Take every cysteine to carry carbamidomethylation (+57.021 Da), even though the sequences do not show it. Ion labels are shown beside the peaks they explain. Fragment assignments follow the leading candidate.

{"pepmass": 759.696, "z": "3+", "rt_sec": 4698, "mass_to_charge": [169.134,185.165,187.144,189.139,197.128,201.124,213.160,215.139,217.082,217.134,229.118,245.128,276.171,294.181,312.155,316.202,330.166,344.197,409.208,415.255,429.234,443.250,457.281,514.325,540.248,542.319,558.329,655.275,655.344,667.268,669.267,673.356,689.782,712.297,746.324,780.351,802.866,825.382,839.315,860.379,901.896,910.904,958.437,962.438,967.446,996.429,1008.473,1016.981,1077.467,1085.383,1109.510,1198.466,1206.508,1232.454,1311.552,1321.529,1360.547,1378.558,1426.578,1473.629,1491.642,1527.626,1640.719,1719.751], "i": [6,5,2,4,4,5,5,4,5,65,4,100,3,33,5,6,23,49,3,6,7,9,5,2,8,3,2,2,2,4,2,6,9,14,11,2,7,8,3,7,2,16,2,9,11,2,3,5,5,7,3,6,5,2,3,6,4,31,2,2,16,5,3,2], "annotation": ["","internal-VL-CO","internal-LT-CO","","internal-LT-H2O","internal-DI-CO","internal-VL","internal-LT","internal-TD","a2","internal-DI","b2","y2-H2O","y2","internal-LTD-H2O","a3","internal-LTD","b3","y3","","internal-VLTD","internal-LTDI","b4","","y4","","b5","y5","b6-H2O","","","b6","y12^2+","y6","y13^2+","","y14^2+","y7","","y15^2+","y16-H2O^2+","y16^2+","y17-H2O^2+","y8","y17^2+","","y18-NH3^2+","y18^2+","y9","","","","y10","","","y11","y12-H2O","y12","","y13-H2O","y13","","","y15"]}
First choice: [Delta:H(2)C(2)]-FAVLTDILGDEDHLGDMDFK
Estimated probability: 85%
Runners-up: other - 15%
Mods: an acetaldehyde adduct on the N-terminus
Calculated mass: 2276.0671 Da
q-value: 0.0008
From protein: Polyribonucleotide nucleotidyltransferase (pnp, Q0KCT4)
Observed mass: 2276.066 Da
Stretches of unproven order: F1-A2, F19-K20

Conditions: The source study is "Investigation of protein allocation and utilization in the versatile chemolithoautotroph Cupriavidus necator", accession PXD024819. The sample was taken from Cupriavidus necator H16. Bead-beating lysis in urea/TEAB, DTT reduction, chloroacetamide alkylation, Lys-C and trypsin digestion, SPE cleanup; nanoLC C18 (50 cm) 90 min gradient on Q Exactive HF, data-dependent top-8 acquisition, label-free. The proteins underwent trypsin digestion. The instrument was Q Exactive HF, and the fragmentation method was HCD.